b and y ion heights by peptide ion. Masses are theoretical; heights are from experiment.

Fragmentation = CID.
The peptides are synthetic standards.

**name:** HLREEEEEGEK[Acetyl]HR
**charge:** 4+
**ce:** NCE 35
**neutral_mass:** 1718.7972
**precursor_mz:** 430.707
m/z;Abund;Ion
126.0788;0.060;b2^2
156.5926;0.140;y2^2
175.1190;0.280;y1
204.1293;0.030;b3^2
223.4540;0.050;y5^3
241.6453;0.940;y3^2
251.1503;0.090;b2
268.6506;0.030;b4^2
306.1666;0.020;y4^2
308.4788;0.070;b7^3
312.1779;0.570;y2
333.1719;0.110;b5^2
334.6774;0.570;y5^2
351.4930;0.020;b8^3
397.6932;0.140;b6^2
399.1987;0.090;y6^2
407.2514;0.040;b3
462.2145;0.550;b7^2
463.7200;0.080;y7^2
470.2162;0.020;b11^3
482.2834;0.430;y3
490.5587;0.210;y11^3
515.9025;0.220;b12^3
526.7358;1.000;b8^2
528.2413;0.890;y8^2
536.2939;0.020;b4
555.2465;0.510;b9^2
592.7626;0.010;y9^2
611.3260;0.120;y4
619.7678;0.940;b10^2
657.2839;0.040;y10^2
665.3365;0.030;b5
668.3475;0.090;y5
704.8206;0.150;b11^2
794.3792;0.040;b6
797.3900;0.010;y6
923.4218;0.040;b7
1052.4644;0.020;b8
1109.4858;0.010;b9
1238.5284;0.020;b10

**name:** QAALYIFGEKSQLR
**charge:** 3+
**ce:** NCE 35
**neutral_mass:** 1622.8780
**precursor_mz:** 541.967
m/z;Abund;Ion
316.1979;0.010;y5^2
409.2299;0.090;y7^2
482.7642;0.130;y8^2
503.2936;0.050;y4
620.8379;1.000;y10^2
631.3886;0.020;y5
677.3799;0.070;y11^2
712.8984;0.210;y12^2
748.4170;0.020;y13^2
817.4526;0.050;y7

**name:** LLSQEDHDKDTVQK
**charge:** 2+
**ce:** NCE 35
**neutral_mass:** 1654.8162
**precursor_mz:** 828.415
m/z;Abund;Ion
275.1714;0.103;y2
374.2398;0.077;y3
442.2660;0.051;b4
475.2875;0.513;y4
533.7618;0.051;b9^2
543.2647;0.026;y9^2
571.3086;0.077;b5
590.3144;0.256;y5
607.7860;0.051;y10^2
671.8153;0.077;y11^2
686.3356;0.282;b6
691.3333;0.154;b12^2
715.3313;1.000;y12^2
718.4094;0.461;y6
755.3626;0.513;b13^2
771.8734;0.154;y13^2
833.4363;0.051;y7
938.4214;0.615;b8
970.4952;0.872;y8
1066.5164;0.256;b9
1085.5222;0.308;y9
1181.5433;0.641;b10
1214.5648;0.128;y10
1282.5909;0.128;b11
1342.6233;0.026;y11
1381.6594;0.539;b12
1429.6554;0.077;y12
1509.7180;0.128;b13

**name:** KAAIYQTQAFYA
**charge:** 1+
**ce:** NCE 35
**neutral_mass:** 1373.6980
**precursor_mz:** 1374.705
m/z;Abund;Ion
547.3239;0.040;b5
675.3824;0.070;b6
776.4301;0.090;b7
904.4887;0.160;b8
975.5258;0.330;b9
991.4520;0.020;y8
1104.5360;0.100;y9
1122.5942;0.820;b10
1285.6576;1.000;b11

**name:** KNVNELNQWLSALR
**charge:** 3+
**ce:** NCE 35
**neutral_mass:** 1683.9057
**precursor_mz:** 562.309
m/z;Abund;Ion
175.1190;0.070;y1
228.6319;0.010;b4^2
243.1452;0.040;b2
280.1818;0.040;y5^2
288.2030;0.070;y2
342.2136;0.060;b3
349.6952;0.040;b6^2
359.2401;0.180;y3
373.2214;0.120;y6^2
406.7167;0.080;b7^2
437.2507;0.100;y7^2
446.2722;1.000;y4
456.2565;0.050;b4
470.7460;0.420;b8^2
494.2722;0.130;y8^2
550.8142;0.450;y9^2
559.3562;0.020;y5
585.2991;0.140;b5
615.3355;0.030;y10^2
620.3276;0.340;b10^2
663.8437;0.090;b11^2
672.3569;0.050;y11^2
698.3832;0.160;b6
699.3622;0.130;b12^2
721.8912;0.040;y12^2
745.4355;0.400;y6
755.9042;0.100;b13^2
778.9126;0.080;y13^2
812.4261;0.100;b7
873.4941;0.060;y7
940.4847;0.150;b8
987.5370;0.030;y8
1126.5640;0.030;b9

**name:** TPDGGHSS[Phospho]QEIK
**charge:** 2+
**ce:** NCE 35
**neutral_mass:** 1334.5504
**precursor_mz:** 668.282
m/z;Abund;Ion
199.1077;0.040;b2
260.1969;0.230;y2
314.1347;0.120;b3
371.1561;0.030;b4
386.1678;0.010;y6^2
389.2395;0.040;y3
410.1371;0.050;b8^2
428.1776;0.040;b5
474.1664;0.040;b9^2
511.7188;0.600;y9^2
517.2980;0.150;y4
538.6877;0.090;b10^2
565.2365;0.110;b6
569.2322;1.000;y10^2
595.2297;0.150;b11^2
617.7586;0.230;y11^2
652.2686;0.070;b7
684.2964;0.040;y5
771.3284;0.100;y6
819.2669;0.030;b8
908.3873;0.080;y7
947.3254;0.030;b9
965.4088;0.060;y8
1022.4302;0.220;y9
1076.3680;0.170;b10
1137.4572;0.010;y10
1189.4521;0.210;b11

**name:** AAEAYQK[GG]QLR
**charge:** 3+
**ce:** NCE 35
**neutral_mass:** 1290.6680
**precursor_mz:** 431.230
m/z;Abund;Ion
143.0815;0.120;b2
175.1190;0.030;y1
272.1241;0.040;b3
288.2030;0.050;y2
329.7034;0.100;y4^2
343.1612;0.030;b4
393.7327;0.110;y5^2
416.2616;0.100;y3
475.2643;0.230;y6^2
502.7434;0.030;b8^2
506.2245;0.020;b5
510.7829;0.270;y7^2
575.3042;1.000;y8^2
610.8228;0.250;y9^2
634.2831;0.020;b6
658.3995;0.030;y4

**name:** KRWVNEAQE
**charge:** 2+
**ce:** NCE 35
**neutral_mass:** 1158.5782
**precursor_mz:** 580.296
m/z;Abund;Ion
276.1190;0.131;y2
285.2033;0.131;b2
347.1561;0.095;y3
407.2219;0.024;b6^2
442.7405;0.179;b7^2
471.2827;0.286;b3
476.1987;0.071;y4
506.7698;1.000;b8^2
516.2489;0.190;y8^2
570.3511;0.286;b4
590.2416;0.036;y5
684.3940;0.214;b5
813.4366;0.417;b6
875.3893;0.083;y7
884.4737;0.452;b7
1012.5323;0.060;b8
1031.4905;0.083;y8

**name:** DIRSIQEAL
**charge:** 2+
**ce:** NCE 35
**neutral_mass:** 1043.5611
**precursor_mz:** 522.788
m/z;Abund;Ion
203.1390;0.030;y2
229.1183;0.010;b2
332.1816;0.040;y3
357.2007;0.020;b6^2
385.2194;0.040;b3
421.7220;0.070;b7^2
457.2405;1.000;b8^2
460.2402;0.030;y4
585.3355;0.050;b5
660.3563;0.020;y6
713.3940;0.080;b6
816.4574;0.020;y7
842.4366;0.080;b7
913.4738;0.110;b8